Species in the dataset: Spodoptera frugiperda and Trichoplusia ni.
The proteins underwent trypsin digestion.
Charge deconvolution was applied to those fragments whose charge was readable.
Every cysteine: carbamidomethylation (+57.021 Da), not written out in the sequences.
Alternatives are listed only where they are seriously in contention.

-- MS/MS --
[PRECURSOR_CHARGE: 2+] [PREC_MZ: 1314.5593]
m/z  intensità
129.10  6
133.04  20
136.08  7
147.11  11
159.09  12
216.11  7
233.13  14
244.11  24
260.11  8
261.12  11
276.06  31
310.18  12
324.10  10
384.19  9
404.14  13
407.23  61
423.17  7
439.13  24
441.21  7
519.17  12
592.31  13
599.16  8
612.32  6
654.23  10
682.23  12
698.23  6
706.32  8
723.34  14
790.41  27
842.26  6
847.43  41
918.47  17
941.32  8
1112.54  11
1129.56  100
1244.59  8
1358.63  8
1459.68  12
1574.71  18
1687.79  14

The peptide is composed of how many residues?
A total of 23 residues.

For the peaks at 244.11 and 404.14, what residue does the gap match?
Gap of 160.03 observed, consistent with residue mass 160.03 for cysteine (C) with carbamidomethylation.

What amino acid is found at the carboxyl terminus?
K = lysine.

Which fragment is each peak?
147.11 is y1 +K | 310.18 is y2 +Y | 407.23 is y3 +P | 592.31 is y5 +GQ | 790.41 is y7 +PT | 847.43 is y8 +G | 918.47 is y9 +A | 1129.56 is y11 +PN | 1244.59 is y12 +D | 1358.63 is y13 +N | 1459.68 is y14 +T | 1574.71 is y15 +D | 1687.79 is y16 +I | 244.11 is b2 +GW | 404.14 is b3 +C | 519.17 is b4 +D | 682.23 is b5 +Y | 842.26 is b6 +C | 941.32 is b7 +V | 129.10 is y1-H2O | 1112.54 is y11-NH3 | 216.11 is a2 | 654.23 is a5 | 233.13 is int PY-CO | 260.11 is int CV | 261.12 is int PY | 276.06 is int CD | 324.10 is int YC | 384.19 is int PTGQ | 423.17 is int YCV | 439.13 is int CDY | 599.16 is int CDYC | 133.04 is imm. C(cam) | 136.08 is imm. Y | 159.09 is imm. W

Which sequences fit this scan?
GWCDYCVIDTNDPNAGPTGQPYK (prob. 0.99)